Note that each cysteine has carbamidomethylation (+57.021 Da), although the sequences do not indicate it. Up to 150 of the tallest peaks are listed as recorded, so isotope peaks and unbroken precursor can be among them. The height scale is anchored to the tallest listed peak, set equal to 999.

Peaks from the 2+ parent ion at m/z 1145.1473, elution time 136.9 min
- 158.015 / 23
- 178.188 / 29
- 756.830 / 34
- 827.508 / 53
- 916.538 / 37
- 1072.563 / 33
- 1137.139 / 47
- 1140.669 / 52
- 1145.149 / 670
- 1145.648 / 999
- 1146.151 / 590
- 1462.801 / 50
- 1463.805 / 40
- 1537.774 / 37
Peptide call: LTGGEPLIRPDVVDIVAQLQR [0.60] / something else [0.40]
Precursor neutral mass: 2288.280 Da
Explained peaks: 1145.65 = parent++ isotope, 1145.15 = parent++, 1146.15 = parent++ 2nd isotope, 827.51 = y(7), 1140.67 = y(10), 1462.80 = b(14), 1463.81 = b(14) isotope, 916.54 = y(16)++

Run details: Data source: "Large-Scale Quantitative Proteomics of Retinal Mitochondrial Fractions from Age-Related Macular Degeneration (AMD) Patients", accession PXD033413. The sample under study is from Homo sapiens. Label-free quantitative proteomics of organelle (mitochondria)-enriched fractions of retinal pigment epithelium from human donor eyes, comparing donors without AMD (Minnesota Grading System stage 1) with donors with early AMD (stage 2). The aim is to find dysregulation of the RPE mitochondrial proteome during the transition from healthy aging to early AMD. Recorded for this sample: material: retinal pigment epithelium, organelle-enriched fraction; clinical group: no AMD (Minnesota Grading System stage 1). Proteins were digested with trypsin. MS/MS acquired on Orbitrap Fusion Lumos.